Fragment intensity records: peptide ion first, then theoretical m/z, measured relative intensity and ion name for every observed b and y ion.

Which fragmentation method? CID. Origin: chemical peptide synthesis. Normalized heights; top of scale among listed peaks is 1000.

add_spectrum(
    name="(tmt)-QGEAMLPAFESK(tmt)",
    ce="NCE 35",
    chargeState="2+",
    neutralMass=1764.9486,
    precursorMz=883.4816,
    ions=[
    (358.229, 80, "b1"),
    (376.276, 60, "y1"),
    (415.250, 40, "b2"),
    (463.308, 210, "y2"),
    (544.293, 240, "b3"),
    (592.350, 80, "y3"),
    (615.330, 230, "b4"),
    (739.419, 100, "y4"),
    (746.370, 570, "b5"),
    (810.456, 60, "y5"),
    (859.455, 770, "b6"),
    (907.509, 1000, "y6"),
    (956.507, 20, "b7"),
    (1020.593, 220, "y7"),
    (1027.544, 70, "b8"),
    (1151.633, 140, "y8"),
    (1174.613, 40, "b9"),
    (1222.670, 200, "y9"),
    (1303.655, 120, "b10"),
    (1351.713, 20, "y10"),
    (1390.687, 30, "b11"),
    (1408.734, 150, "y11")
]
)

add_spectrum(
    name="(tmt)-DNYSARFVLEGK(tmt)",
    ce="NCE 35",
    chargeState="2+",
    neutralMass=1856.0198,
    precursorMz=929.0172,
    ions=[
    (345.197, 10, "b1"),
    (376.276, 20, "y1"),
    (433.297, 130, "y2"),
    (562.340, 30, "y3"),
    (591.809, 20, "b8++"),
    (622.303, 10, "b3"),
    (675.424, 50, "y4"),
    (699.901, 30, "y10++"),
    (709.335, 20, "b4"),
    (712.872, 40, "b10++"),
    (741.383, 10, "b11++"),
    (756.922, 1000, "y11++"),
    (774.492, 20, "y5"),
    (780.373, 10, "b5"),
    (921.561, 50, "y6"),
    (1148.699, 10, "y8"),
    (1182.610, 30, "b8"),
    (1235.731, 20, "y9"),
    (1295.695, 30, "b9"),
    (1398.794, 10, "y10"),
    (1424.737, 130, "b10"),
    (1481.759, 30, "b11"),
    (1512.837, 40, "y11")
]
)

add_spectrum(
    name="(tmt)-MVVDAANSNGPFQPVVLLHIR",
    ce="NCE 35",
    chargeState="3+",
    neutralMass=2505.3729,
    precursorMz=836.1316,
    ions=[
    (288.203, 25, "y2"),
    (361.211, 38, "b1"),
    (375.753, 25, "y6++"),
    (425.262, 125, "y3"),
    (460.279, 62, "b2"),
    (473.813, 313, "y8++"),
    (537.843, 50, "y9++"),
    (538.346, 138, "y4"),
    (559.348, 138, "b3"),
    (611.377, 25, "y10++"),
    (651.430, 275, "y5"),
    (659.903, 213, "y11++"),
    (674.374, 263, "b4"),
    (688.414, 288, "y12++"),
    (745.412, 325, "b5"),
    (750.498, 288, "y6"),
    (788.952, 125, "y14++"),
    (816.449, 513, "b6"),
    (845.973, 38, "y15++"),
    (849.567, 100, "y7"),
    (881.492, 50, "y16++"),
    (917.010, 150, "y17++"),
    (930.492, 237, "b7"),
    (946.620, 1000, "y8"),
    (1017.524, 250, "b8"),
    (1024.058, 75, "y19++"),
    (1073.592, 88, "y20++"),
    (1074.678, 150, "y9"),
    (1110.096, 62, "b19++"),
    (1131.567, 175, "b9"),
    (1166.638, 138, "b20++"),
    (1188.588, 225, "b10"),
    (1221.747, 25, "y10"),
    (1318.799, 75, "y11"),
    (1375.821, 50, "y12"),
    (1432.709, 38, "b12"),
    (1560.768, 75, "b13")
]
)

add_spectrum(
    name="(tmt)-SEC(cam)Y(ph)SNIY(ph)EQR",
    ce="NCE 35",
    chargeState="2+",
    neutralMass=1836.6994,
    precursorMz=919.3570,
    ions=[
    (303.178, 320, "y2"),
    (317.202, 140, "b1"),
    (432.220, 240, "y3"),
    (446.245, 420, "b2"),
    (451.692, 10, "y6++"),
    (606.275, 200, "b3"),
    (616.723, 70, "y8++"),
    (675.250, 720, "y4"),
    (696.738, 30, "y9++"),
    (761.259, 30, "y10++"),
    (788.334, 330, "y5"),
    (849.305, 440, "b4"),
    (902.377, 1000, "y6"),
    (936.337, 90, "b5"),
    (989.409, 430, "y7"),
    (1050.380, 340, "b6"),
    (1163.464, 780, "b7"),
    (1232.438, 160, "y8"),
    (1392.469, 150, "y9"),
    (1406.494, 340, "b8"),
    (1521.512, 30, "y10"),
    (1535.536, 370, "b9"),
    (1663.595, 200, "b10")
]
)

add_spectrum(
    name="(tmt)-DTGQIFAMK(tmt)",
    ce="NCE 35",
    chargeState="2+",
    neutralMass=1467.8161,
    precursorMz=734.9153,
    ions=[
    (345.197, 412, "b1"),
    (363.215, 20, "y4++"),
    (376.276, 490, "y1"),
    (446.245, 157, "b2"),
    (503.266, 157, "b3"),
    (507.316, 500, "y2"),
    (578.353, 608, "y3"),
    (631.325, 980, "b4"),
    (725.422, 1000, "y4"),
    (744.409, 431, "b5"),
    (838.506, 451, "y5"),
    (891.477, 520, "b6"),
    (962.514, 539, "b7"),
    (966.564, 118, "y6"),
    (1023.586, 392, "y7"),
    (1093.555, 274, "b8"),
    (1124.634, 431, "y8")
]
)

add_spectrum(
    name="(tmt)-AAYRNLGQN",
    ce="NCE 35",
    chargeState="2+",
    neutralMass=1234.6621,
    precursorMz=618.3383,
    ions=[
    (301.207, 160, "b1"),
    (318.141, 20, "y3"),
    (346.208, 80, "b4++"),
    (351.188, 20, "y6++"),
    (372.244, 100, "b2"),
    (403.230, 180, "b5++"),
    (431.225, 30, "y4"),
    (432.720, 20, "y7++"),
    (459.772, 110, "b6++"),
    (468.238, 20, "y8++"),
    (488.282, 150, "b7++"),
    (535.308, 190, "b3"),
    (545.268, 80, "y5"),
    (552.312, 1000, "b8++"),
    (691.409, 60, "b4"),
    (701.369, 60, "y6"),
    (805.452, 30, "b5"),
    (864.432, 80, "y7"),
    (918.536, 100, "b6"),
    (935.469, 140, "y8"),
    (975.557, 40, "b7"),
    (1103.616, 20, "b8")
]
)

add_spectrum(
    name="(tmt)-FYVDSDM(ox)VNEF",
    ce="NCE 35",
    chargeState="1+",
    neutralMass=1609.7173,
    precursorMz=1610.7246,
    ions=[
    (540.302, 110, "b2"),
    (639.370, 180, "b3"),
    (754.397, 960, "b4"),
    (841.429, 100, "b5"),
    (956.456, 1000, "b6"),
    (1071.430, 10, "y9"),
    (1103.492, 200, "b7"),
    (1202.560, 420, "b8"),
    (1234.493, 50, "y10"),
    (1316.603, 220, "b9"),
    (1445.646, 690, "b10")
]
)

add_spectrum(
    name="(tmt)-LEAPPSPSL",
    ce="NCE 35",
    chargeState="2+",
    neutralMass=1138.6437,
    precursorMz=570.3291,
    ions=[
    (219.134, 20, "y2"),
    (316.187, 620, "y3"),
    (403.219, 10, "y4"),
    (472.297, 50, "b2"),
    (500.271, 20, "y5"),
    (543.334, 310, "b3"),
    (597.324, 250, "y6"),
    (640.387, 20, "b4"),
    (668.361, 40, "y7"),
    (824.472, 1000, "b6")
]
)

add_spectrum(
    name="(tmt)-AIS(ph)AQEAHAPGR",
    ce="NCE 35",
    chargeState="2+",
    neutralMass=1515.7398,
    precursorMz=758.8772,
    ions=[
    (232.140, 40, "y2"),
    (301.207, 340, "b1"),
    (329.193, 810, "y3"),
    (369.188, 30, "y7++"),
    (400.230, 580, "y4"),
    (414.291, 620, "b2"),
    (433.217, 100, "y8++"),
    (468.736, 70, "y9++"),
    (537.289, 460, "y5"),
    (552.235, 50, "y10++"),
    (559.266, 130, "b8++"),
    (581.290, 60, "b3"),
    (594.784, 90, "b9++"),
    (608.326, 980, "y6"),
    (643.311, 210, "b10++"),
    (652.327, 180, "b4"),
    (671.821, 280, "b11++"),
    (737.369, 920, "y7"),
    (780.385, 170, "b5"),
    (865.427, 270, "y8"),
    (909.428, 430, "b6"),
    (936.465, 1000, "y9"),
    (980.465, 280, "b7"),
    (1103.463, 230, "y10"),
    (1117.524, 410, "b8"),
    (1188.561, 710, "b9"),
    (1216.547, 80, "y11"),
    (1285.614, 20, "b10"),
    (1342.635, 110, "b11")
]
)

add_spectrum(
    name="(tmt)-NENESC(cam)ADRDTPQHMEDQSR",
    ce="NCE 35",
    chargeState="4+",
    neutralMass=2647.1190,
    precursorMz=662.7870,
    ions=[
    (262.151, 10, "y2"),
    (301.464, 10, "y7+++"),
    (317.643, 10, "y5++"),
    (344.213, 30, "b1"),
    (376.501, 30, "y9+++"),
    (390.210, 170, "y3"),
    (451.693, 280, "y7++"),
    (473.256, 50, "b2"),
    (500.560, 110, "y12+++"),
    (505.237, 80, "y4"),
    (515.722, 10, "y8++"),
    (564.249, 160, "y9++"),
    (587.299, 80, "b3"),
    (614.772, 900, "y10++"),
    (615.925, 130, "y15+++"),
    (628.609, 480, "b14+++"),
    (634.279, 560, "y5"),
    (644.936, 540, "y16+++"),
    (653.288, 600, "b9++"),
    (672.286, 50, "y11++"),
    (710.802, 1000, "b10++"),
    (715.304, 100, "b16+++"),
    (716.341, 120, "b4"),
    (725.964, 60, "y18+++"),
    (750.336, 20, "y12++"),
    (753.646, 440, "b17+++"),
    (761.326, 390, "b11++"),
    (765.320, 420, "y6"),
    (768.978, 20, "y19+++"),
    (796.332, 60, "b18+++"),
    (803.373, 30, "b5"),
    (807.850, 30, "y13++"),
    (809.852, 40, "b12++"),
    (825.343, 50, "b19+++"),
    (843.368, 50, "y14++"),
    (873.881, 740, "b13++"),
    (902.378, 180, "y7"),
    (923.384, 60, "y15++"),
    (942.411, 90, "b14++"),
    (963.404, 20, "b6"),
    (966.900, 50, "y16++"),
    (1007.931, 20, "b15++"),
    (1030.437, 10, "y8"),
    (1031.421, 20, "y17++"),
    (1127.490, 10, "y9"),
    (1149.468, 100, "b8")
]
)

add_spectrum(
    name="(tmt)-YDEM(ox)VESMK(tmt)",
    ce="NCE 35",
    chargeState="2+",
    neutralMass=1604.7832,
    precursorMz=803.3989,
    ions=[
    (376.276, 290, "y1"),
    (393.234, 180, "b1"),
    (411.733, 30, "y5++"),
    (507.316, 160, "y2"),
    (508.260, 1000, "b2"),
    (594.348, 580, "y3"),
    (637.303, 430, "b3"),
    (723.391, 300, "y4"),
    (784.339, 80, "b4"),
    (822.459, 150, "y5"),
    (883.407, 80, "b5"),
    (969.495, 140, "y6"),
    (1012.449, 230, "b6"),
    (1098.537, 330, "y7"),
    (1099.482, 160, "b7"),
    (1213.564, 130, "y8"),
    (1230.522, 80, "b8")
]
)